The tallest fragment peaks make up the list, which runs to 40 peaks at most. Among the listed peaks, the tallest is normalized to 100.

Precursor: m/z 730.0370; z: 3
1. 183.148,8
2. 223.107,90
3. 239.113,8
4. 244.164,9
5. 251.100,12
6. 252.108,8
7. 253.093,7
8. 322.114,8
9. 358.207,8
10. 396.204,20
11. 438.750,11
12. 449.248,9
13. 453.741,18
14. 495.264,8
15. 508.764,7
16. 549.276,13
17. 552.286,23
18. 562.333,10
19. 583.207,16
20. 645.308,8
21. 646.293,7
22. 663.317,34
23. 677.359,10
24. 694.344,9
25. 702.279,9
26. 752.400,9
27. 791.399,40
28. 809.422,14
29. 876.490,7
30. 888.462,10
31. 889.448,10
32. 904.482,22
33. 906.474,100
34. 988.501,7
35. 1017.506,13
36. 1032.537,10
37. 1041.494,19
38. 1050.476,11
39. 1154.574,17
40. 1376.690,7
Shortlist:
1. SYPITHIDNIQPGSIGHNPK [secure]
Modifications: none
Intensity explained: 65%
Backbone bonds with an ion: 11 of 19
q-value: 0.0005
From protein: Phosphoenolpyruvate carboxykinase (ATP) (pckA, A5FK68)
Location: 326-345
Observed mass: 2187.089 Da
Cleavage: one end was not made by the enzyme
Order taken from the database: S1-Y2, P3-I7, D8-N9, S14-I15, P19-K20
What each peak is: 223.107 (a(2)) | 239.113 (int. TH) | 244.164 (y(2)) | 251.100 (b(2)) | 252.108 (int. HN) | 358.207 (y(3)) | 449.248 (int. PITH) | 453.741 (y(9)^2) | 495.264 (y(4)) | 508.764 (y(10)-H2O^2) | 549.276 (int. PGSIGH) | 552.286 (y(5)) | 562.333 (int. PITHI) | 677.359 (int. PITHID) | 752.400 (y(7)) | 809.422 (y(8)) | 888.462 (y(9)-H2O) | 889.448 (y(9)-NH3) | 906.474 (y(9)) | 1017.506 (y(10)-NH3) | 1041.494 (b(9)) | 1154.574 (b(10)) | 1376.690 (y(13))

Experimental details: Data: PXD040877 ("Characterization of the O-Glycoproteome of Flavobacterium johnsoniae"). The sample material stems from Flavobacterium johnsoniae UW101. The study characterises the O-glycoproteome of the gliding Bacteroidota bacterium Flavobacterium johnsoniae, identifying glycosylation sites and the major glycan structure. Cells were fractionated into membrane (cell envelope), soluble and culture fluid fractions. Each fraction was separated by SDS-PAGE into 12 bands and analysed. The digestion used trypsin. Source instrument: Orbitrap Fusion Lumos.